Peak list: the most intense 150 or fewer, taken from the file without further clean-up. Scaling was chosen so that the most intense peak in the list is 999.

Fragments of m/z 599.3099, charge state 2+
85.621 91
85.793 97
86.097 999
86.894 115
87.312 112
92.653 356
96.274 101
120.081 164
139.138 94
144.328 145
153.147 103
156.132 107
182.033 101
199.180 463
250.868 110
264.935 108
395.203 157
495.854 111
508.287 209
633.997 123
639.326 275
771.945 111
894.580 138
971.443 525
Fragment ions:
m/z 86.10: immonium L/I
m/z 199.18: a2
m/z 395.20: y3
m/z 508.29: y4
m/z 639.33: y5
m/z 971.44: y8
Sequences that fit:
#1 LLSNMMLGYR	fairly high
Modified residues: none
Error: +0.6 ppm
Share of listed intensity explained: 53%
Cleavages seen: 4 of 9
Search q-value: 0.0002
From protein: Proteasome subunit beta (PSMB8, A0A671XE71)
Protein positions: 153-162
Measured neutral mass: 1196.605 Da
Residues the ladder does not order: S3-M5, G8-R10

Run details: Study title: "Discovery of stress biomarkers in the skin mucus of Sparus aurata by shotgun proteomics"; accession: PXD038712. Taxon: Sparus aurata. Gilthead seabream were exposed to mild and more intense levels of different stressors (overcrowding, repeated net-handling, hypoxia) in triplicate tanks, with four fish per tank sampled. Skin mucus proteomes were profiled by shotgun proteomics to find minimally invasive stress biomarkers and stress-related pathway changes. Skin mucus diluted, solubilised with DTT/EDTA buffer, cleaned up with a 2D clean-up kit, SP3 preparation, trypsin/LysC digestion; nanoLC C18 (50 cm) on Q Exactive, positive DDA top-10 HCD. Experimental condition: material: skin mucus; treatment: hypoxia. The proteins were cleaved with trypsin. The spectra were recorded on Q Exactive.